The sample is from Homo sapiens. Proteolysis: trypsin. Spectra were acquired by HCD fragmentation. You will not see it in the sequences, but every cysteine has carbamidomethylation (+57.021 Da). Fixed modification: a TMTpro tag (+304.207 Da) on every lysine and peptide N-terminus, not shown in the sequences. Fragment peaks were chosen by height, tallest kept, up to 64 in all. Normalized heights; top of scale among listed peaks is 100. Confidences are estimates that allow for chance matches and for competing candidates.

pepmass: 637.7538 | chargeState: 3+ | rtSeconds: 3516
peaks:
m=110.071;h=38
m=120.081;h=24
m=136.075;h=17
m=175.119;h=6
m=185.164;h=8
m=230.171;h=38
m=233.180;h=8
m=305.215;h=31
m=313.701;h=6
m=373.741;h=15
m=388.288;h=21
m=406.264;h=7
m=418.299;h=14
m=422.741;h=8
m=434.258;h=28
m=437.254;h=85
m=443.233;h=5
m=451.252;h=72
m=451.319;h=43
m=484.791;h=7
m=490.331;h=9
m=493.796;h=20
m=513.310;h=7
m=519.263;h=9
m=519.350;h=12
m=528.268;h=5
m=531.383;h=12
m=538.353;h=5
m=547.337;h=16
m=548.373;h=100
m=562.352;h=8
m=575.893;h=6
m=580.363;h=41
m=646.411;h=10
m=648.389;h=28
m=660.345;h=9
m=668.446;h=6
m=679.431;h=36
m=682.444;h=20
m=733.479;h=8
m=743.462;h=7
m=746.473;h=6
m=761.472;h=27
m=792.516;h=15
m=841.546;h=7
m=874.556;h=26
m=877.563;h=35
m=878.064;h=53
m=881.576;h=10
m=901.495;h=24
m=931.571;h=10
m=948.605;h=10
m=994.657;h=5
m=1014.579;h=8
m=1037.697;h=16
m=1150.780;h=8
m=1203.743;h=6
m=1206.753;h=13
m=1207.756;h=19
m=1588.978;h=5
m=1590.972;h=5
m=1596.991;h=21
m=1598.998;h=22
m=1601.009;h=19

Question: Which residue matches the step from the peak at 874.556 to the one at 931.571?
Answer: They sit 57.015 apart, and that matches glycine (G) (residue mass 57.021).

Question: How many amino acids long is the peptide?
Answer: It contains 9 residues.

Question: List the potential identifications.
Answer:
1) ELTLLGKPK: 99%

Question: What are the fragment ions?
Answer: 305.215 intact tag; 406.264 a1; 434.258 b1; 451.319 y1; 519.350 y4^2; 547.337 b2; 548.373 y2; 575.893 y5^2; 648.389 b3; 682.444 b7^2; 733.479 a4; 743.462 b4-H2O; 761.472 b4; 874.556 b5; 931.571 b6; 1037.697 y4; 1150.780 y5